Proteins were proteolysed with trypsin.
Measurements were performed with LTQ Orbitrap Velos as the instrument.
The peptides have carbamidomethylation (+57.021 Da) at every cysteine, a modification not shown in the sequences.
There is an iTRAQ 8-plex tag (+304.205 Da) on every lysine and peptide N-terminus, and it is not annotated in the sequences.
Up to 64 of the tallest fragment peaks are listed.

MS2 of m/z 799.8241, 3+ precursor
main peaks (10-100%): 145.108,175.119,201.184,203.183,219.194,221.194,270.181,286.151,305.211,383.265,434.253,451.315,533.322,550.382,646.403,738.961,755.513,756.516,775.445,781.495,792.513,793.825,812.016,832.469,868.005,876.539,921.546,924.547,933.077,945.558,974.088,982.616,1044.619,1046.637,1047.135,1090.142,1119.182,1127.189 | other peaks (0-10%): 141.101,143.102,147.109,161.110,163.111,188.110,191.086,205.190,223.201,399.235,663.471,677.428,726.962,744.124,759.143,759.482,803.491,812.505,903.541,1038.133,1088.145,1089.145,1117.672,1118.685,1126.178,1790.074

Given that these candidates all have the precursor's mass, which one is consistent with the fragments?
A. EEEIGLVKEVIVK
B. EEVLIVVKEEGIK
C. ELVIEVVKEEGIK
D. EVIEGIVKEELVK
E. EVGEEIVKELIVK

D
b and y ion matches: 8 for A, 6 for B, 7 for C, 23 for D and 10 for E.

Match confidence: near certain
Assigned peaks:
270.181 int GIV
305.211 cleaved tag
434.253 b1
451.315 y1
533.322 b2
550.382 y2
646.403 b3
663.471 y3
677.428 y6++
726.962 y7++
738.961 b8++
775.445 b4
792.513 y4
793.825 precursor-H2O+++
803.491 b9++
812.016 y9++
832.469 b5
868.005 b10++
876.539 y10++
903.541 y5-H2O
921.546 y5
924.547 b11++
933.077 y11++
945.558 b6
974.088 b12++
982.616 y12++
1044.619 b7